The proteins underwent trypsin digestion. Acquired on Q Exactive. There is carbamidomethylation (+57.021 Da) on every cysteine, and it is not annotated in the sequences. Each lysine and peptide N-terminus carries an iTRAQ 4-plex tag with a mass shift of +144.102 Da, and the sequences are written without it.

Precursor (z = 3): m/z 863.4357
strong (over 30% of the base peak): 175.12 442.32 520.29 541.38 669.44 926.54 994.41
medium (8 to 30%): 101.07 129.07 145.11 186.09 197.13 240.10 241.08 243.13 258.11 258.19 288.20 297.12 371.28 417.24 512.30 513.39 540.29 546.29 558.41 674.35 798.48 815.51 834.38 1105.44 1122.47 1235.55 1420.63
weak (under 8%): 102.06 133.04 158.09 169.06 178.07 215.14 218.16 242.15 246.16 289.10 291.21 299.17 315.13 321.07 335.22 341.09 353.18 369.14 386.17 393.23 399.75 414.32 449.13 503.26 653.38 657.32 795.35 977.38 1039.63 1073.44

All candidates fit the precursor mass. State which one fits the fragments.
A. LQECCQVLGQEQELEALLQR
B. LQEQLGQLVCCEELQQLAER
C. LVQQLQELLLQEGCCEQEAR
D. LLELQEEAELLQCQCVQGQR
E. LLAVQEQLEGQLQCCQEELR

The peptide is LLAVQEQLEGQLQCCQEELR (E). Compare the matched b and y ions: 2 for A, 2 for B, 4 for C, 3 for D and 18 for E.

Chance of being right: 99%
Marked peaks: imm(Q) at 101.07, imm(E) at 102.06, imm(C(cam)) at 133.04, whole tag at 145.11, y1-NH3 at 158.09, y1 at 175.12, internal GQ at 186.09, internal LE-CO at 215.14, internal QE-H2O at 240.10, internal QL at 242.15, internal LE at 243.13, internal QE at 258.11, b1 at 258.19, y2 at 288.20, internal QC at 289.10, internal EGQ-H2O at 297.12, internal AVQ at 299.17, internal EGQ at 315.13, internal CC at 321.07, b2 at 371.28, internal QEQ at 386.17, a3 at 414.32, y3 at 417.24, b3 at 442.32, internal QCC at 449.13, a4 at 513.39, b4 at 541.38, y4 at 546.29, y5-NH3 at 657.32, b5 at 669.44, y5 at 674.35, b6 at 798.48, y6 at 834.38, b7 at 926.54, y7-NH3 at 977.38, y7 at 994.41, b8 at 1039.63, y8-NH3 at 1105.44, y8 at 1122.47, y9 at 1235.55, y11 at 1420.63